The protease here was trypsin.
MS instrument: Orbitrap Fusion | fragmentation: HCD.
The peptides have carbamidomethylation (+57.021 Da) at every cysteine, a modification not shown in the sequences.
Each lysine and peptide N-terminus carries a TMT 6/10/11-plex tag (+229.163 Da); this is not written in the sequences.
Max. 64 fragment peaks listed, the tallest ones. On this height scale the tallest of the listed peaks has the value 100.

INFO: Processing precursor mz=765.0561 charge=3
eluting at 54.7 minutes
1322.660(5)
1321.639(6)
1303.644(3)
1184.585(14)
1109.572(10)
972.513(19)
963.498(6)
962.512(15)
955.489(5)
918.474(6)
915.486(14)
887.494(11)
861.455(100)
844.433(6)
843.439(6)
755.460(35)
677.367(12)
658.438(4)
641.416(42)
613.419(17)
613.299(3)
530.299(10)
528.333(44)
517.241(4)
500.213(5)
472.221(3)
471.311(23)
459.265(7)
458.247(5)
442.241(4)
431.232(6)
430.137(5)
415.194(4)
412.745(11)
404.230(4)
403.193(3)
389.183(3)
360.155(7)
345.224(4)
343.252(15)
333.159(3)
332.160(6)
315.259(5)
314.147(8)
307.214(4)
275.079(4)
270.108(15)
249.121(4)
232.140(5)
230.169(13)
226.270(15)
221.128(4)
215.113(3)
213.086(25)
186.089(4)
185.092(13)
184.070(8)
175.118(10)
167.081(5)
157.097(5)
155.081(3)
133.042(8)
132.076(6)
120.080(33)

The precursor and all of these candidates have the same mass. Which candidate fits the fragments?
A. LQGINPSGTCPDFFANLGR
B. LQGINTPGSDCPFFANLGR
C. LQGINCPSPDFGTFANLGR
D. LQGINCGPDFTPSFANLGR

D: LQGINCGPDFTPSFANLGR.

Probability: 99%
Assigned peaks: 861.455 y8; 528.333 b3; 641.416 b4; 755.460 b5; 120.080 Imm-F; 213.086 PD internal; 471.311 b2; 972.513 b7; 613.419 a4; 270.108 GPD internal; 962.512 y9; 343.252 b1; 915.486 b6; 1184.585 b9; 230.169 cleaved tag; 185.092 PS internal; 677.367 y6; 887.494 a6; 530.299 y5; 1109.572 y10; 175.118 y1; 133.042 Imm-C(cam); 314.147 PSF-H2O internal; 459.265 y4; 360.155 PDF internal; 844.433 y8-NH3; 332.160 PSF internal; 1321.639 y12; 431.232 y8^2; 843.439 y8-H2O; 232.140 y2; 315.259 a1; 167.081 PS-H2O internal; 955.489 b7-NH3; 430.137 CGPD internal; 157.097 PS-CO internal; 345.224 y3; 517.241 PSFAN internal; 442.241 y4-NH3; 221.128 FT-CO internal; 275.079 NC internal; 249.121 FT internal; 155.081 GP internal; 215.113 y2-NH3; 1303.644 y12-H2O